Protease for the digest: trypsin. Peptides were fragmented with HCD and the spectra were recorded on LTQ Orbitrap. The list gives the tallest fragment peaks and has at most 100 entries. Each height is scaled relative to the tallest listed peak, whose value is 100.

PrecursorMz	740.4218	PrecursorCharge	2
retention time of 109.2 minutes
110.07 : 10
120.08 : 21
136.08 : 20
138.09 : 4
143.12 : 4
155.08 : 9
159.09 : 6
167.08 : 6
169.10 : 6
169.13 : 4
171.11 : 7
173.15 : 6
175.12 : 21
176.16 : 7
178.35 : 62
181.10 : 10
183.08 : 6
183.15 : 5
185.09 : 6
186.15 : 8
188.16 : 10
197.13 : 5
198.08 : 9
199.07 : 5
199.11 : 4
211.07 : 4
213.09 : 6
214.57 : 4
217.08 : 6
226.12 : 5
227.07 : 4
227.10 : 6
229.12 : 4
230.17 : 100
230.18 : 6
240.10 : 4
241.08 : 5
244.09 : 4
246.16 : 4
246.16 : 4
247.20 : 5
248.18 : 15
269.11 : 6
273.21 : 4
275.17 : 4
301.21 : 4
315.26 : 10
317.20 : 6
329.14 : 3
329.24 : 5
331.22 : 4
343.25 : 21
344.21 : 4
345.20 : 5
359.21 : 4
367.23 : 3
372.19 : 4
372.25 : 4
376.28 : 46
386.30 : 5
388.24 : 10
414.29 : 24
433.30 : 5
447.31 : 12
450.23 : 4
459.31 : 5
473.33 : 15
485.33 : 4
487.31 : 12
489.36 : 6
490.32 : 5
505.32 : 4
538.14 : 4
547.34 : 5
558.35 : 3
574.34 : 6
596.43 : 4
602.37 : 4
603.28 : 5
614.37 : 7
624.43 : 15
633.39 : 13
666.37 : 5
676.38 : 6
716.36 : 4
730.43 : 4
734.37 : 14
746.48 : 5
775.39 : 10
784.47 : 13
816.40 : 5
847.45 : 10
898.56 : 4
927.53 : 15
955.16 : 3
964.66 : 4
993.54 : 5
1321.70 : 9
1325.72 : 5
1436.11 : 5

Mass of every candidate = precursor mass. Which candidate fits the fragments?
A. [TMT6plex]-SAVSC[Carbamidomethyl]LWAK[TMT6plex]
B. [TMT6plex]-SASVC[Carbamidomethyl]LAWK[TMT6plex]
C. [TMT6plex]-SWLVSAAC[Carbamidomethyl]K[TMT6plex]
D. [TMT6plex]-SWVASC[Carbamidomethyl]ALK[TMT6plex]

[TMT6plex]-SAVSC[Carbamidomethyl]LWAK[TMT6plex] (A). Number of matched b and y ions: 11 for A, 8 for B, 2 for C and 3 for D.

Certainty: 0.99
Fragment assignments:
- W immonium, 159.09
- tag ion, 230.17
- b1, 317.20
- y1, 376.28
- b2, 388.24
- y2, 447.31
- a3, 459.31
- b3, 487.31
- b4, 574.34
- y3, 633.39
- b5-H2O, 716.36
- b5, 734.37
- y4, 746.48
- b6, 847.45
- y6, 993.54